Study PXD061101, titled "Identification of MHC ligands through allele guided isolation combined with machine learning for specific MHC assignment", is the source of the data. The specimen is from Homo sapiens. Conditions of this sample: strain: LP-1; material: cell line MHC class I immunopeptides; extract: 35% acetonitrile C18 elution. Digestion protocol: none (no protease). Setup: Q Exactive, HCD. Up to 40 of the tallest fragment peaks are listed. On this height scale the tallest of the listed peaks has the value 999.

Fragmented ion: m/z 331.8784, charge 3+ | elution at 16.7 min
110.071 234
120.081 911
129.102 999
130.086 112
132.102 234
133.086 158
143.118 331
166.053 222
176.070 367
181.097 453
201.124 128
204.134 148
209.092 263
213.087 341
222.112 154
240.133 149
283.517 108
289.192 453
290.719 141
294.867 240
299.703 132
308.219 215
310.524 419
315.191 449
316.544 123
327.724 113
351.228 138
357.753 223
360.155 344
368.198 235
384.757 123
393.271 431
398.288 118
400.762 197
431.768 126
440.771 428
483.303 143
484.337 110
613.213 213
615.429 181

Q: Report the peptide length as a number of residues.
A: 9 residues in total.

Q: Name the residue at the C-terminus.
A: Leucine or isoleucine, symbol L/I.

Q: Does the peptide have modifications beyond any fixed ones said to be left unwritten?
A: Yes. Mods: cyclisation to pyroglutamate on the N-terminus.

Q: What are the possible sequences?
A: (-17.03)-QPAVKRAKL
Estimated probability: 0.99

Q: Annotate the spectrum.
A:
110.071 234 unassigned
120.081 911 unassigned
129.102 999 unassigned
130.086 112 unassigned
132.102 234 y(1)
133.086 158 unassigned
143.118 331 unassigned
166.053 222 unassigned
176.070 367 unassigned
181.097 453 a(2)
201.124 128 unassigned
204.134 148 unassigned
209.092 263 b(2)
213.087 341 unassigned
222.112 154 unassigned
240.133 149 unassigned
283.517 108 unassigned
289.192 453 unassigned
290.719 141 unassigned
294.867 240 y(8)^3
299.703 132 y(5)-17^2
308.219 215 y(5)^2
310.524 419 unassigned
315.191 449 unassigned
316.544 123 unassigned
327.724 113 unassigned
351.228 138 unassigned
357.753 223 y(6)^2
360.155 344 unassigned
368.198 235 unassigned
384.757 123 y(7)-17^2
393.271 431 y(7)^2
398.288 118 unassigned
400.762 197 unassigned
431.768 126 b(8)^2
440.771 428 unassigned
483.303 143 unassigned
484.337 110 KRAK internal
613.213 213 unassigned
615.429 181 y(5)